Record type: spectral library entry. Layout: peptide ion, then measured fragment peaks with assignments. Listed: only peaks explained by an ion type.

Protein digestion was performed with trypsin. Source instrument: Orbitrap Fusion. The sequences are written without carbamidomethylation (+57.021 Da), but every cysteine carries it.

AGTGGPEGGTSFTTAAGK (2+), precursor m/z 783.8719
1. 129.102	41.1% y1-H2O+
2. 147.112	21.9% y1+
3. 155.081	9.7% int. GP
4. 204.134	49.1% y2+
5. 212.103	10.4% b3-H2O+
6. 227.103	38.7% int. PE
7. 269.124	11.4% b4-H2O+
8. 275.170	42.3% y3+
9. 284.123	14.8% int. GPE
10. 326.146	22.0% b5-H2O+
11. 344.153	12.0% b5+
12. 346.207	15.9% y4+
13. 447.256	25.2% y5+
14. 548.299	18.2% y6+
15. 612.297	68.2% y13++
16. 774.875	17.6% precursor-H2O++
17. 940.465	39.4% y10+
18. 997.490	100.0% y11+
19. 1126.548	20.7% y12+
20. 1223.596	64.8% y13+
Confidence: 99%